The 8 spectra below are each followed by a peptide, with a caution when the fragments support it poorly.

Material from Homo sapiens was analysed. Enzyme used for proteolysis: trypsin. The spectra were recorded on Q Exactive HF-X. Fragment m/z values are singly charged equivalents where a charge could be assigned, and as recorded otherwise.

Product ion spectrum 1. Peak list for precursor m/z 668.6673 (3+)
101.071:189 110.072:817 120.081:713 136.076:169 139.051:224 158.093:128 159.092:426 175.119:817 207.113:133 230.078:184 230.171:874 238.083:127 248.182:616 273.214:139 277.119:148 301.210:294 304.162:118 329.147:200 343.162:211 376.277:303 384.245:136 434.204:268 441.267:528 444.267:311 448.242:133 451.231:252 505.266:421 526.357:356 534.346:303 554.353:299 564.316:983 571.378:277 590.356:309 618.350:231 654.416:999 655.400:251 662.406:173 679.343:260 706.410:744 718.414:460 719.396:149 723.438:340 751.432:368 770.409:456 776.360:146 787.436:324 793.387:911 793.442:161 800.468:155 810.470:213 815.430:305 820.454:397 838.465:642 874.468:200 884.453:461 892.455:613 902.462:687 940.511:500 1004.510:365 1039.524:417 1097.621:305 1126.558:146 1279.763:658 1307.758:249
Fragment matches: 120.081 (immonium F) | 158.093 (y(1)-NH3+) | 175.119 (y(1)+) | 230.171 (whole tag) | 273.214 (a(1)+) | 301.210 (b(1)+) | 304.162 (y(2)+) | 343.162 (int. LND) | 384.245 (b(2)-CH4SO+) | 434.204 (y(3)-NH3+) | 441.267 (b(3)-CH4SO+) | 448.242 (b(2)+) | 451.231 (y(3)+) | 505.266 (b(3)+) | 554.353 (b(4)-CH4SO+) | 564.316 (y(4)+) | 590.356 (a(4)+) | 618.350 (b(4)+) | 679.343 (y(5)+) | 776.360 (y(6)-NH3+) | 793.387 (y(6)+)
Likeliest peptide: (+229.16)-AM(+15.99)GIMNSFLNDIFER with an M+1 precursor (70%) or (+229.16)-AM(+15.99)GIMN(+0.98)SFLNDIFER (30%)

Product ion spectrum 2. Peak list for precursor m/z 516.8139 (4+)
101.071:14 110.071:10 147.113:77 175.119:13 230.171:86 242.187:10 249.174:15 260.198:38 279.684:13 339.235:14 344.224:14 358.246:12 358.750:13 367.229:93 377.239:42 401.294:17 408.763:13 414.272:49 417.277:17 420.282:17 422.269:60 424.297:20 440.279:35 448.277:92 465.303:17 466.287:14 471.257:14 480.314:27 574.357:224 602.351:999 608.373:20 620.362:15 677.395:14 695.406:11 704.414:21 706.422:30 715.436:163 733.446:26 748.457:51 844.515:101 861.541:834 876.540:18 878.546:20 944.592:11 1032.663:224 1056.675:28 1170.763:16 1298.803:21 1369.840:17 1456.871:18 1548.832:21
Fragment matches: 101.071 (immonium Q) | 110.071 (immonium H) | 175.119 (y(1)+) | 230.171 (whole tag) | 339.235 (a(1)+) | 367.229 (b(1)+) | 480.314 (b(2)+) | 608.373 (b(3)+) | 677.395 (b(4)-H2O+) | 695.406 (b(4)+) | 1056.675 (y(7)+) | 1298.803 (y(9)+) | 1369.840 (y(10)+) | 1456.871 (y(11)+)
Likeliest peptide: (+229.16)-HLQSAELLNSK(+229.16)LPR (90%)
Protein match: BAR/IMD domain-containing adapter protein 2-like 1 (BAIAP2L1, Q9UHR4)

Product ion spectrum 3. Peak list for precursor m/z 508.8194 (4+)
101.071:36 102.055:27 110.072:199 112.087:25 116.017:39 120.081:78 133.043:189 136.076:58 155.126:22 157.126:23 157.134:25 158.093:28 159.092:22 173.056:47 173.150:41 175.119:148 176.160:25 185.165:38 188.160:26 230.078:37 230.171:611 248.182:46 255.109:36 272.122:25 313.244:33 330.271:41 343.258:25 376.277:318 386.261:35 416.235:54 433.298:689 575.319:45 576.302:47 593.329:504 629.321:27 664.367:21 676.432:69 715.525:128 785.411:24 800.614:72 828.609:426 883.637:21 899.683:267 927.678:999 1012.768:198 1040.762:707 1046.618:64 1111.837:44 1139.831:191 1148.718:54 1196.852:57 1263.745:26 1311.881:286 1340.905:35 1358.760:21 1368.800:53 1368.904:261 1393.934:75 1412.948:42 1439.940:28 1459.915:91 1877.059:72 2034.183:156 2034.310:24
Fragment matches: 133.043 (immonium C(cam)) | 173.056 (int. GD) | 230.078 (int. GDG) | 230.171 (whole tag) | 272.122 (int. VGD) | 330.271 (a(1)+) | 376.277 (y(1)+) | 433.298 (y(2)+) | 575.319 (y(3)-H2O+) | 576.302 (y(3)-NH3+) | 593.329 (y(3)+) | 664.367 (y(4)+) | 715.525 (b(2)+) | 800.614 (a(3)+) | 828.609 (b(3)+) | 899.683 (a(4)+) | 927.678 (b(4)+) | 1012.768 (a(5)+) | 1040.762 (b(5)+) | 1111.837 (a(6)+) | 1139.831 (b(6)+) | 1196.852 (b(7)+) | 1311.881 (b(8)+) | 1340.905 (a(9)+) | 1368.904 (b(9)+) | 1439.940 (b(10)+)
Likeliest peptide: K(+229.16)K(+229.16)LVIVGDGAC(+57.02)GK(+229.16) (99%)

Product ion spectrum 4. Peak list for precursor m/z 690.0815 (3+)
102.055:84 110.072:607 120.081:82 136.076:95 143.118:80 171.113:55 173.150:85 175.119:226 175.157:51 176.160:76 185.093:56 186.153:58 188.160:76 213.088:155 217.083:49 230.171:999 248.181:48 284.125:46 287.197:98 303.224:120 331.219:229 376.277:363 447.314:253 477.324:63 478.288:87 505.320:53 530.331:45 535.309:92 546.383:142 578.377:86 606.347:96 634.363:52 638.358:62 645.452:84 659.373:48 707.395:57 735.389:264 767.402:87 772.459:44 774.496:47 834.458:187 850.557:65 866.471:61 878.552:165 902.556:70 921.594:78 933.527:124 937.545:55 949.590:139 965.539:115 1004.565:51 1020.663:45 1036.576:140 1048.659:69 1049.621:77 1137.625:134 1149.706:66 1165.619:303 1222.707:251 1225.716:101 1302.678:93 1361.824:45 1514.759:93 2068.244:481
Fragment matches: 102.055 (immonium E) | 136.076 (immonium Y) | 230.171 (whole tag) | 376.277 (y(1)+) | 505.320 (y(2)+) | 634.363 (y(3)+) | 850.557 (a(3)+) | 878.552 (b(3)+) | 921.594 (a(4)+) | 949.590 (b(4)+) | 1020.663 (a(5)+) | 1048.659 (b(5)+) | 1149.706 (b(6)+) | 2068.244 (parent+)
Likeliest peptide: (+229.16)-K(+229.16)YQAVTATLEEK(+229.16) (90%)

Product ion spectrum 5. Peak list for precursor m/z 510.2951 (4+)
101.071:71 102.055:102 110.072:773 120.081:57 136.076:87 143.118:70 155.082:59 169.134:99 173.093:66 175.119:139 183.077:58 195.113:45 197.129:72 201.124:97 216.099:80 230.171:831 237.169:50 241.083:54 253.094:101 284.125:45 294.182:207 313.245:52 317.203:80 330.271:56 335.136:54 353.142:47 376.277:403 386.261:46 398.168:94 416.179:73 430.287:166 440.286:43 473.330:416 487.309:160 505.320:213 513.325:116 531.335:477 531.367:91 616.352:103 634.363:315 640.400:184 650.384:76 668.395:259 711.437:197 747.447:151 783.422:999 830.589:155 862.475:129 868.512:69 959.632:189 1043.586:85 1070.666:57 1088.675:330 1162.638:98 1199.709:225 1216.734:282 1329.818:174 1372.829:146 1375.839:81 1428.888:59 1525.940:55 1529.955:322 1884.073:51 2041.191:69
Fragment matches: 101.071 (immonium Q) | 102.055 (a(1)+) | 173.093 (a(2)+) | 183.077 (b(2)-H2O+) | 230.171 (whole tag) | 237.169 (y(2)++) | 284.125 (b(3)-H2O+) | 294.182 (int. PPV) | 376.277 (y(1)+) | 398.168 (b(4)-H2O+) | 416.179 (b(4)+) | 473.330 (y(2)+) | 616.352 (int. EEK(+229.16)) | 783.422 (b(12)++) | 830.589 (y(3)+) | 959.632 (y(4)+) | 1070.666 (y(5)-H2O+) | 1088.675 (y(5)+) | 1199.709 (y(6)-NH3+) | 1216.734 (y(6)+) | 1329.818 (y(7)+) | 1428.888 (y(8)+) | 1525.940 (y(9)+)
Likeliest peptide: EATNPPVIQEEK(+229.16)PK(+229.16) (99%)
Protein match: Protein disulfide-isomerase A3 (PDIA3, P30101)

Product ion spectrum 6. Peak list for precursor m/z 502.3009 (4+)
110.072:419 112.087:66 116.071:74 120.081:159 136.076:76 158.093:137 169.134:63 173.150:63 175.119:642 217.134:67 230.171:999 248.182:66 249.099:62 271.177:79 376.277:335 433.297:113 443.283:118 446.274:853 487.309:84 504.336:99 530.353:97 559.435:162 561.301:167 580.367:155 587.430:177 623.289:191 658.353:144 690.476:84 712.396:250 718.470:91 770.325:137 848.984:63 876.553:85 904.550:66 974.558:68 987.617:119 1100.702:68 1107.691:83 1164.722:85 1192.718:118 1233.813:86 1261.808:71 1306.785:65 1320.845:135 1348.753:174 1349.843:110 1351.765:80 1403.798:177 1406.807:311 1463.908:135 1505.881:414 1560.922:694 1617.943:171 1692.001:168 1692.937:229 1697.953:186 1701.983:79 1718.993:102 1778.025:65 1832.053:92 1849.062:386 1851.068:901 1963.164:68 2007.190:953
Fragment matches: 112.087 (immonium R-NH3) | 158.093 (y(1)-NH3+) | 175.119 (y(1)+) | 230.171 (whole tag) | 271.177 (y(2)-NH3+) | 446.274 (y(4)+) | 559.435 (a(1)+) | 561.301 (y(5)+) | 587.430 (b(1)+) | 658.353 (y(6)+) | 690.476 (a(2)+) | 718.470 (b(2)+) | 876.553 (a(3)+) | 904.550 (b(3)+) | 1233.813 (a(4)+) | 1261.808 (b(4)+) | 1560.922 (b(7)+) | 1617.943 (b(8)+) | 1718.993 (b(9)+)
Likeliest peptide: (+229.16)-K(+229.16)MWK(+229.16)SPN(+0.98)GTIR (99%)
Protein match: Isocitrate dehydrogenase [NADP], mitochondrial (IDH2, P48735)

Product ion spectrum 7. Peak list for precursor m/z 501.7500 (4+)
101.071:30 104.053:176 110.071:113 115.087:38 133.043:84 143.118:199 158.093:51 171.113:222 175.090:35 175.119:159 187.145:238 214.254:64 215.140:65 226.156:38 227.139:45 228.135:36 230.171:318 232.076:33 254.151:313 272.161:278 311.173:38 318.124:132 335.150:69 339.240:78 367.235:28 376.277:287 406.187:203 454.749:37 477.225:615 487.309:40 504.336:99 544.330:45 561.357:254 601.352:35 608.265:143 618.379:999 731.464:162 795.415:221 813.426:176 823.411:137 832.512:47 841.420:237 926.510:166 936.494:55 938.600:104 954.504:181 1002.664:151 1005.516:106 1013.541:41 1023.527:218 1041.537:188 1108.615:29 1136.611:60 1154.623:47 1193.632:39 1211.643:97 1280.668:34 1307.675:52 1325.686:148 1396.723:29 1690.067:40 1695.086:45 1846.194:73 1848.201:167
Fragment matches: 104.053 (immonium M) | 110.071 (immonium H) | 133.043 (immonium C(cam)) | 158.093 (y(1)-NH3+) | 175.119 (y(1)+) | 230.171 (whole tag) | 318.124 (y(2)-NH3+) | 335.150 (y(2)+) | 406.187 (y(3)+) | 477.225 (y(4)+) | 544.330 (b(3)+) | 608.265 (y(5)+) | 813.426 (a(5)+) | 823.411 (b(5)-H2O+) | 841.420 (b(5)+) | 926.510 (a(6)+) | 936.494 (b(6)-H2O+) | 954.504 (b(6)+) | 1013.541 (a(7)+) | 1023.527 (b(7)-H2O+) | 1041.537 (b(7)+) | 1136.611 (b(8)-H2O+) | 1154.623 (b(8)+) | 1193.632 (b(9)-H2O+) | 1211.643 (b(9)+) | 1307.675 (b(10)-H2O+) | 1325.686 (b(10)+) | 1396.723 (b(11)+)
Likeliest peptide: EGK(+229.16)C(+57.02)HLSLGNAMAAC(+57.02)R (99%)
Protein match: DnaJ homolog subfamily C member 7 (DNAJC7, Q99615)

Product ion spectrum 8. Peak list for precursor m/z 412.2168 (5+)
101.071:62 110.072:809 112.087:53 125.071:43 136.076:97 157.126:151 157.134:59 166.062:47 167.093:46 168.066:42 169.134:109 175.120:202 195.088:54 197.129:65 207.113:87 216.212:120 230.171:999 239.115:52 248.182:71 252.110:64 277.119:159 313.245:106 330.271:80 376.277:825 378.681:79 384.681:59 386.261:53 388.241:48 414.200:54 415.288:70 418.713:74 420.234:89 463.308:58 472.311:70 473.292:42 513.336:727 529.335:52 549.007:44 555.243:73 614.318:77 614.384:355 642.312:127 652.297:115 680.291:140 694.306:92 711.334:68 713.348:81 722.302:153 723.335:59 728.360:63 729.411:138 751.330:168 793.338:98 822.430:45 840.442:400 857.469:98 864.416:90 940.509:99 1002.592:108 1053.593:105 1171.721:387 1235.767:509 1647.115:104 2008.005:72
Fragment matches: 101.071 (immonium Q) | 110.072 (immonium H) | 230.171 (whole tag) | 376.277 (y(1)+) | 378.681 (b(7)++) | 414.200 (b(8)++) | 420.234 (y(5)-H2O++) | 513.336 (y(2)+) | 614.384 (y(3)+) | 642.312 (int. PVHNGH) | 729.411 (y(4)+) | 840.442 (y(5)-NH3+) | 857.469 (y(5)+) | 940.509 (y(6)-CH4SO+) | 1053.593 (y(7)-CH4SO+)
Likeliest peptide: NPVHNGHALLM(+15.99)QDTHK(+229.16) (90%)
Protein match: Bifunctional 3'-phosphoadenosine 5'-phosphosulfate synthase 1 (PAPSS1, O43252)